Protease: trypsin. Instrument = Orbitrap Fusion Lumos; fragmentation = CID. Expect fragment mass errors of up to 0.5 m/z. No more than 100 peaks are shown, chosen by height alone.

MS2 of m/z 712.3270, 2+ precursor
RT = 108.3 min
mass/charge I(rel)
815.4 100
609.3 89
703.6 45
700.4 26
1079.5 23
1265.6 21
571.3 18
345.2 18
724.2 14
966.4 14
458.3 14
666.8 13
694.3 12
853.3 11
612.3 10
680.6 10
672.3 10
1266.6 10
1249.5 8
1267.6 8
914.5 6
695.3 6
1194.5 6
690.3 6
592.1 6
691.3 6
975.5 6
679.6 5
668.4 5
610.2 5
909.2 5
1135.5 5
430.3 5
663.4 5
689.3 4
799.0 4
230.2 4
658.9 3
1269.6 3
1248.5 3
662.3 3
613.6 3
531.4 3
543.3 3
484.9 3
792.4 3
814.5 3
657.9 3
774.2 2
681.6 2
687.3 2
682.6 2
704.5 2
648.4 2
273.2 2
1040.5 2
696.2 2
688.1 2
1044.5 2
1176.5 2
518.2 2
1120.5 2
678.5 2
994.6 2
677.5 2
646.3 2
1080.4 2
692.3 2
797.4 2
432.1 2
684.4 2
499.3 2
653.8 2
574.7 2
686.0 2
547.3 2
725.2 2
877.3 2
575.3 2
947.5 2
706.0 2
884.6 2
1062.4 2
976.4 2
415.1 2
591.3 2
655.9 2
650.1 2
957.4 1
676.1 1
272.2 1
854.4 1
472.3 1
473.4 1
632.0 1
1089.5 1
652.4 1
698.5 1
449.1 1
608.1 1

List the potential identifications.
(tmt)-DLLEDC(cam)C(cam)NR
Assignment confidence: 99%
Other contenders: none

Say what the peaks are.
mz,ion
345.2,b1
430.3,a2
458.3,b2
543.3,a3
571.3,b3
592.1,y4-NH3
609.3,y4
610.2,y4 13C
672.3,a4
700.4,b4
703.6,precursor-H2O++
724.2,y5
725.2,y5 13C
815.4,b5
853.3,y6
854.4,y6 13C
966.4,y7
975.5,b6
976.4,b6 13C
1079.5,y8
1080.4,y8 13C
1135.5,b7
1249.5,b8

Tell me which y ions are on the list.
y4, y5, y6, y7 and y8.